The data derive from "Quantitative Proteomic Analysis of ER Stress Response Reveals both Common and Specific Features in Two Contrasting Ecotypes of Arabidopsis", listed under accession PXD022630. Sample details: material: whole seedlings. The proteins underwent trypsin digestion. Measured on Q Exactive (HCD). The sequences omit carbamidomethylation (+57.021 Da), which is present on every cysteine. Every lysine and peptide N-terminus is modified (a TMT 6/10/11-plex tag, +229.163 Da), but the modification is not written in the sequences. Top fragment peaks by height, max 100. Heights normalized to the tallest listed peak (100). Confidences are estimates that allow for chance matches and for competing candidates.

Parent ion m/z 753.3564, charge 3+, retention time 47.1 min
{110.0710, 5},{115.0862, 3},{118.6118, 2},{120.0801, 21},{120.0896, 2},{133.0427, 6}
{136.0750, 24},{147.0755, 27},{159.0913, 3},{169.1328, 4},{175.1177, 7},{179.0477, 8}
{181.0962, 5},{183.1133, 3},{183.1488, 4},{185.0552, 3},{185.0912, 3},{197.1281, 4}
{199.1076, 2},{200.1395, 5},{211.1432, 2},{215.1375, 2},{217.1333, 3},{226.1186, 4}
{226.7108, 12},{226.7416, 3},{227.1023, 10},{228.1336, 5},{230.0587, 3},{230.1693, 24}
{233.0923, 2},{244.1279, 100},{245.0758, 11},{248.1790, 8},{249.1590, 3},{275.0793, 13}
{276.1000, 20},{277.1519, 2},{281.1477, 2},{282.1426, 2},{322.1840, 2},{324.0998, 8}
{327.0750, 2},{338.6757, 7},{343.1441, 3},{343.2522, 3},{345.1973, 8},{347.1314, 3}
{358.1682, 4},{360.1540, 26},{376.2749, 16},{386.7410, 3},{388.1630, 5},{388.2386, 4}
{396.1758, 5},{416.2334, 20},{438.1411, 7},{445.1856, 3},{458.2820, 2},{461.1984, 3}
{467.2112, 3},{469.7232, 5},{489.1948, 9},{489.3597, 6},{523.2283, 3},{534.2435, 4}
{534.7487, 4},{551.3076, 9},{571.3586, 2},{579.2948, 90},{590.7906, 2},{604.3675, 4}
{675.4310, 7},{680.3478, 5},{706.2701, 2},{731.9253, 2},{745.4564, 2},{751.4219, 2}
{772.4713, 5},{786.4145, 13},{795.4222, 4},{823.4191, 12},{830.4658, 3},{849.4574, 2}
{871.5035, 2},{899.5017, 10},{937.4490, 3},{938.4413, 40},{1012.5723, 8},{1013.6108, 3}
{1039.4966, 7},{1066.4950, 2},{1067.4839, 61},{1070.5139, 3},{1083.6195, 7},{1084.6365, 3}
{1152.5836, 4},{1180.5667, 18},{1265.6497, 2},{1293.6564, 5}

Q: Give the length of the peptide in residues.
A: Length: 17 residues.

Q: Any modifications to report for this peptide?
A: No modifications to list.

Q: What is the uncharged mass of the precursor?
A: The neutral mass is 2257.047 Da, from (m/z − 1.00728) × 3.

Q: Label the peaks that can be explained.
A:
  147.0755 y1 +Q
  244.1279 y2 +P
  358.1682 y3 +N
  345.1973 b1 +D
  416.2334 b2 +A
  579.2948 b3 +Y
  823.4191 b5 +PF
  938.4413 b6 +D
  1067.4839 b7 +E
  1180.5667 b8 +I
  1293.6564 b9 +I
  226.1186 y2-H2O
  227.1023 y2-NH3
  388.2386 a2
  795.4222 a5
  1039.4966 a7
  1152.5836 a8
  1265.6497 a9
  200.1395 internal-NI-CO
  228.1336 internal-NI
  245.0758 internal-DE
  249.1590 internal-IY-CO
  275.0793 internal-CN
  277.1519 internal-IY
  324.0998 internal-YC
  360.1540 internal-PFD
  388.1630 internal-CNI
  438.1411 internal-YCN
  445.1856 internal-CNIG
  489.1948 internal-PFDE
  120.0801 immonium F
  133.0427 immonium C(cam)
  136.0750 immonium Y
  230.1693 cleaved tag

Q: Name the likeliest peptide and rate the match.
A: DAYPFDEIIYCNIGNPQ, probability 99%

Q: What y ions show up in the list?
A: y1, y2 and y3.

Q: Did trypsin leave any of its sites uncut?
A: None present.

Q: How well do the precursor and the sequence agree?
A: The error is -4.0 ppm, given a calculated m/z of 753.3594.